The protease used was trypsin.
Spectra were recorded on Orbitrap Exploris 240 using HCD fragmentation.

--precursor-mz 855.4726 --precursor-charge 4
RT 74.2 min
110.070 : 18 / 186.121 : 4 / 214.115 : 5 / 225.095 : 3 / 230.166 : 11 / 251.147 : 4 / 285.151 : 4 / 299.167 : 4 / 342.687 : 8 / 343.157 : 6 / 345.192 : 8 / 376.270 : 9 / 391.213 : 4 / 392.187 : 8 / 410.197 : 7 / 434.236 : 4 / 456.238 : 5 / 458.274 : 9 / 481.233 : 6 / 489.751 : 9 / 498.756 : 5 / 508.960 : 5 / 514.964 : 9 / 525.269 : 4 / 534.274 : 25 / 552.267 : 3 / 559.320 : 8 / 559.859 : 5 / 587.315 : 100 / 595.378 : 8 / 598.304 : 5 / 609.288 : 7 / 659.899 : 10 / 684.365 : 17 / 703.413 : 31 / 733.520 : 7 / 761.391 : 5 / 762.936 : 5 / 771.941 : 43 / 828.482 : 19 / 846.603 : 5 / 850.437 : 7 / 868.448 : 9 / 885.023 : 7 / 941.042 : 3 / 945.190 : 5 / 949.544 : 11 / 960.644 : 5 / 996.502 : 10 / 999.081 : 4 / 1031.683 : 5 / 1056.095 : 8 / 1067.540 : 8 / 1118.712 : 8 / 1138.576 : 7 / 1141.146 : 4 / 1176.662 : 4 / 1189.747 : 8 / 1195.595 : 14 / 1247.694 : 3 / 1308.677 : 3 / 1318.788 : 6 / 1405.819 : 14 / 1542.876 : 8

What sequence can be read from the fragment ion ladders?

The precursor, m/z 855.4726 with charge state 4+, has neutral mass 3417.861 Da.

y series | from C-terminus | start H2O + H+ (19.018):
y1 376.270: +357.252 = K(+229.16)
y2 733.520: +357.250 = K(+229.16)
y3 846.603: +113.083 = L/I
y4 960.644: +114.041 = N
y5 1031.683: +71.039 = A
y6 1118.712: +87.029 = S
y7 1189.747: +71.035 = A
y8 1318.788: +129.041 = E
y9 1405.819: +87.031 = S
y10 1542.876: +137.057 = H
From the last y ion up to MH+: 1875.99 = a gap, left open

b series, N-terminal residue first, counted from a proton (1.007):
b1 345.192: +344.185 = D with the terminal +229.16
b2 458.274: +113.082 = L/I
b3 587.315: +129.041 = E
b4 684.365: +97.050 = P
b6 868.448: +184.083 = a gap consistent with P + S
b7 996.502: +128.054 = Q
b8 1067.540: +71.038 = A
b9 1138.576: +71.036 = A
b10 1195.595: +57.019 = G
b11 1308.677: +113.082 = L/I

b 1308.677 plus y 1542.876 differs from the neutral mass plus two protons by 568.32 = a gap, left open

Combined: [TMT6plex]-DLEP<gap 184.083>QAAGL<gap 568.32>HSEASANLK[TMT6plex]K[TMT6plex]. These steps give only the mass of each gap. I and L are not distinguished.

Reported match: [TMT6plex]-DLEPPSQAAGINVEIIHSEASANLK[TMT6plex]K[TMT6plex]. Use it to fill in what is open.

- PS: calculated 184.085, observed 184.083
- NVEII: calculated 568.322, observed 568.32
Its calculated mass is 3417.908 Da, and the precursor gives 3417.861.

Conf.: 99%
Interpreted peaks: 110.070 is Imm-H, 186.121 is internal NV-CO, 214.115 is internal NV, 225.095 is internal HS, 230.166 is whole tag, 251.147 is internal IH, 285.151 is internal GIN, 299.167 is internal ANL, 343.157 is internal NVE, 345.192 is b1, 376.270 is y1, 410.197 is internal PPSQ, 456.238 is internal INVE, 458.274 is b2, 481.233 is internal PPSQA, 514.964 is y10^3+, 552.267 is internal PPSQAA, 559.320 is a3, 559.859 is y6^2+, 587.315 is b3, 595.378 is y7^2+, 659.899 is y8^2+, 684.365 is b4, 703.413 is y9^2+, 733.520 is y2, 762.936 is y10-H2O^2+, 771.941 is y10^2+, 828.482 is y11^2+, 846.603 is y3, 850.437 is b6-H2O, 868.448 is b6, 885.023 is y12^2+, 949.544 is y13^2+, 960.644 is y4, 996.502 is b7, 999.081 is y14^2+, 1031.683 is y5, 1056.095 is y15^2+, 1067.540 is b8, 1118.712 is y6, 1138.576 is b9, 1141.146 is y17^2+, 1176.662 is y18^2+, 1189.747 is y7, 1195.595 is b10, 1308.677 is b11, 1318.788 is y8, 1405.819 is y9, 1542.876 is y10